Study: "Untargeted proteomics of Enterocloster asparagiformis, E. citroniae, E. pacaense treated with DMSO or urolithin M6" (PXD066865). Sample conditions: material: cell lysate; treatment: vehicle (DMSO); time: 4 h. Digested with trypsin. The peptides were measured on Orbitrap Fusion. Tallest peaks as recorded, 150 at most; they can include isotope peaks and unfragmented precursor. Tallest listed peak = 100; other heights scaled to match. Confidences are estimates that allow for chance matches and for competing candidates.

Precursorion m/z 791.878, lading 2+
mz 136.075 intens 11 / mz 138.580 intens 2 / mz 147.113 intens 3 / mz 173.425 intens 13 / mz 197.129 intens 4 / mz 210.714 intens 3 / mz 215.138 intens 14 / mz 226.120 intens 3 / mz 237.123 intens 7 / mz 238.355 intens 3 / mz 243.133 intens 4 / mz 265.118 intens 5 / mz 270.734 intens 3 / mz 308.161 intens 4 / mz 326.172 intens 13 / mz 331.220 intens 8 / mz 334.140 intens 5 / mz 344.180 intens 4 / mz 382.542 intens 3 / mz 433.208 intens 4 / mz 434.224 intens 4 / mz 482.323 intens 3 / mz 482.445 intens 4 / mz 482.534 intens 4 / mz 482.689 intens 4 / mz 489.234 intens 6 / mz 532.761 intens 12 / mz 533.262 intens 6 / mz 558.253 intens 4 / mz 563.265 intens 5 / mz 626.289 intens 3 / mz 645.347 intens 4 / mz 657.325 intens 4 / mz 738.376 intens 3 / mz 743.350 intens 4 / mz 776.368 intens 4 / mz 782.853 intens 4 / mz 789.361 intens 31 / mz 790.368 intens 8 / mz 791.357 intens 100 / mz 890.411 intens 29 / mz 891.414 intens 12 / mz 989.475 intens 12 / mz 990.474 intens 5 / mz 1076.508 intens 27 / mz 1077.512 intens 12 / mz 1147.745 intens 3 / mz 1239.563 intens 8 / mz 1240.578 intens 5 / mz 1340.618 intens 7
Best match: EITYSVTPEEGTEK (99%)
Formula: C68H107N15O28
Explained intensity: 50%
Cleavages seen: 9 of 13
Protein: Peptidase M16 inactive domain protein (CLOSTASPAR_01547, C0CX26)
Precursor neutral mass: 1581.741 Da
Order taken from the database: E1-I2, P8-E9, G11-E13
Peak labels:
ion	m/z
Imm-Y	136.075
y(1)+	147.113
a(2)+	215.138
int TY-CO	237.123
b(2)+	243.133
int TY	265.118
b(3)-H2O+	326.172
b(3)+	344.180
y(4)+	434.224
b(4)-H2O+	489.234
y(5)+	563.265
y(7)+	789.361
y(7)+ M+1	790.368
y(8)+	890.411
y(8)+ M+1	891.414
y(9)+	989.475
y(9)+ M+1	990.474
y(10)+	1076.508
y(10)+ M+1	1077.512
y(11)+	1239.563
y(12)+	1340.618